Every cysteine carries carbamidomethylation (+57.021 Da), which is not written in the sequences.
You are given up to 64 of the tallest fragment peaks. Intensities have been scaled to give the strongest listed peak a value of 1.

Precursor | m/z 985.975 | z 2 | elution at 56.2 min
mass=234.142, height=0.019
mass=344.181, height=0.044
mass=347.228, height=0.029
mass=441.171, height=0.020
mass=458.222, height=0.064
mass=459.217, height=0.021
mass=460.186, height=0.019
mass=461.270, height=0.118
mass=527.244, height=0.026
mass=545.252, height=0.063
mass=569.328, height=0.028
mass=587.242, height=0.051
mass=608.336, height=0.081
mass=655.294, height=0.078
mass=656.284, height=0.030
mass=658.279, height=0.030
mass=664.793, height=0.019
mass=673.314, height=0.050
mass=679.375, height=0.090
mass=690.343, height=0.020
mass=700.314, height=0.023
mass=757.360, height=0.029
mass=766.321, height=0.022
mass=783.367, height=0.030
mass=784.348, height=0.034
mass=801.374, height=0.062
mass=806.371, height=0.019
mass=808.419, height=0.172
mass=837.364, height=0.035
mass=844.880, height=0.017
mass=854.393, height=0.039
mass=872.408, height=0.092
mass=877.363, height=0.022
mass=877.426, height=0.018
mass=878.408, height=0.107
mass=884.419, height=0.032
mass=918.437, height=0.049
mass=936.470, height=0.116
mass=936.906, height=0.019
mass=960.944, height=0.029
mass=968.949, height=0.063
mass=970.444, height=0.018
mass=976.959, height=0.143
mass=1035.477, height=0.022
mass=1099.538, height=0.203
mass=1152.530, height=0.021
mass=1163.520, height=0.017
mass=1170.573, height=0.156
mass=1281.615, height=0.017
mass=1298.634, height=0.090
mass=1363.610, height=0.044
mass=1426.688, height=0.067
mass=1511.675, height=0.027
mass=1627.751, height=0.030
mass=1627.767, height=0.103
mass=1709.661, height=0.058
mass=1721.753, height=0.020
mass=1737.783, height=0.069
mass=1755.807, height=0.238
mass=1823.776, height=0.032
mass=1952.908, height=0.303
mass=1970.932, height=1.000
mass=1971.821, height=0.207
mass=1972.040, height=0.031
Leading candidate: TIENSQQAYQEAFNISK
P(correct): 0.99
Modified residues: none
Bond coverage: 13 of 16
From protein: Tyrosine 3-monooxygenase/tryptophan 5-monooxygenase activation protein, theta polypeptide a (LOC116035636, A0A8C9YLP5)
Residues whose order the peaks leave open: T1-E3, S16-K17
Explained peaks: y2 = 234.14; b3 = 344.18; y3 = 347.23; b4 = 458.22; y4 = 461.27; b5-H2O = 527.24; b5 = 545.25; y5 = 608.34; b6-H2O = 655.29; b6-NH3 = 656.28; b6 = 673.31; y6 = 679.38; y13++ = 757.36; b7-H2O = 783.37; b7-NH3 = 784.35; b7 = 801.37; y7 = 808.42; b8-H2O = 854.39; b8 = 872.41; y8 = 936.47; precursor-H2O++ = 976.96; b9 = 1035.48; y9 = 1099.54; b10 = 1163.52; y10 = 1170.57; y11-NH3 = 1281.62; y11 = 1298.63; b12 = 1363.61; y12 = 1426.69; y14 = 1627.77; b15 = 1737.78; precursor = 1970.93

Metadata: Protease: trypsin. MS used: timsTOF Pro.